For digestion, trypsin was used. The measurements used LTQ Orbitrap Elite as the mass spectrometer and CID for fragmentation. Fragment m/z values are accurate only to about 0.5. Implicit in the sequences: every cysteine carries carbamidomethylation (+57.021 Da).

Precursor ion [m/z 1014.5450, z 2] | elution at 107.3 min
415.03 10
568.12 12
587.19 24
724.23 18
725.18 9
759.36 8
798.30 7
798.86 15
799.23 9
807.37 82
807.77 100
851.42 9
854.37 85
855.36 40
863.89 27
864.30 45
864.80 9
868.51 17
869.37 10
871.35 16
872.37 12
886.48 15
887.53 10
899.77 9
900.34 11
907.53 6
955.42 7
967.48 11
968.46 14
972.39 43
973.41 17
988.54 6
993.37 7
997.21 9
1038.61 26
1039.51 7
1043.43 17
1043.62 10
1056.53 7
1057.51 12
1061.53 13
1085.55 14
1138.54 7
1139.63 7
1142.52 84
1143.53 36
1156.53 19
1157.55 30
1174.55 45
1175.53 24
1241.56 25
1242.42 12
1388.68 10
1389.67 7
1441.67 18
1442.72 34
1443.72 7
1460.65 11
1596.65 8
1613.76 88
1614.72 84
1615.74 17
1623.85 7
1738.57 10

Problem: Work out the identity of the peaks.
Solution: 568.12 y5 | 724.23 y7 +GV | 871.35 y8 +F | 972.39 y9 +T | 1085.55 y10 +L | 1142.52 y11 +G | 1241.56 y12 +V | 1388.68 y13 +F | 1613.76 y15 +PQ | 807.77 y15^2+ | 864.30 y16^2+ +L | 415.03 b4 | 886.48 b8 | 1056.53 b10 +GL | 1157.55 b11 +T | 1460.65 b14 +FGV | 1623.85 b15 +Y | 955.42 y9-NH3 | 1596.65 y15-NH3 | 798.30 y15-H2O^2+ | 868.51 b8-H2O | 1038.61 b10-H2O | 1139.63 b11-H2O | 1442.72 b14-H2O | 759.36 a7 | 725.18 y7 isotope | 887.53 b8 isotope | 973.41 y9 isotope | 1143.53 y11 isotope | 1242.42 y12 isotope | 1389.67 y13 isotope | 1614.72 y15 isotope

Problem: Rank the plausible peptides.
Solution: STILPQFVGLTFGVYNGSK
Confidence: 0.99
Other candidates: -

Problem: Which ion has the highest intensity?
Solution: That peak, m/z 807.77, is y15^2+: the last 15 residues (PQFVGLTFGVYNGSK), charge 2+.

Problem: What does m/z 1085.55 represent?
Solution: m/z 1085.55 corresponds to y10, i.e. the last 10 residues (LTFGVYNGSK), charge 1+.

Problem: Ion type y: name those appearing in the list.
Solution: y5, y7, y8, y9, y10, y11, y12, y13, y15 and y16.

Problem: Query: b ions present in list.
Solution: b4, b8, b10, b11, b14 and b15.